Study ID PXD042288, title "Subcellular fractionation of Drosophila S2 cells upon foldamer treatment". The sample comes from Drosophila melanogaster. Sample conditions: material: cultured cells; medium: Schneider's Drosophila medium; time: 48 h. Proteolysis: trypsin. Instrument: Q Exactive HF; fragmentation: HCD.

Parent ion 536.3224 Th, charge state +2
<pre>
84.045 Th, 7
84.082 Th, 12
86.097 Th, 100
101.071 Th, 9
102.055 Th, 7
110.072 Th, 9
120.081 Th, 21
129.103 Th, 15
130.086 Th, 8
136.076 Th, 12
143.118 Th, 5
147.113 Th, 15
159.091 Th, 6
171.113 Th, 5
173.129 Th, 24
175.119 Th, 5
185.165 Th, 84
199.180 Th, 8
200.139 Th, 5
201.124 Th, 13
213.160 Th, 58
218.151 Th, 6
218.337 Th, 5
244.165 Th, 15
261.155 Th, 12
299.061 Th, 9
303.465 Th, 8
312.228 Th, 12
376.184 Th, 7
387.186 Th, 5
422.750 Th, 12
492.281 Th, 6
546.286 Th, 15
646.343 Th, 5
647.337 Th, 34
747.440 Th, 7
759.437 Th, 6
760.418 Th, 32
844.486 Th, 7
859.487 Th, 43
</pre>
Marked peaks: [(147.113, "y1 +K"), (261.155, "y2 +N"), (376.184, "y3 +D"), (546.286, "y5 +GL"), (647.337, "y6 +T"), (760.418, "y7 +L"), (859.487, "y8 +V"), (213.160, "b2 +VI"), (312.228, "b3 +V"), (129.103, "y1-H2O"), (130.086, "y1-NH3"), (185.165, "a2"), (143.118, "internal GL-CO"), (171.113, "internal GL"), (387.186, "internal TGLD"), (84.082, "immonium K-NH3"), (86.097, "immonium L/I")]
Best hit: VIVLTGLDNK (prob. 0.99)
Precursor error: -3.1 ppm; Backbone bonds with an ion: 7 of 9; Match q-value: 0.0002; Precursor neutral mass: 1070.630 Da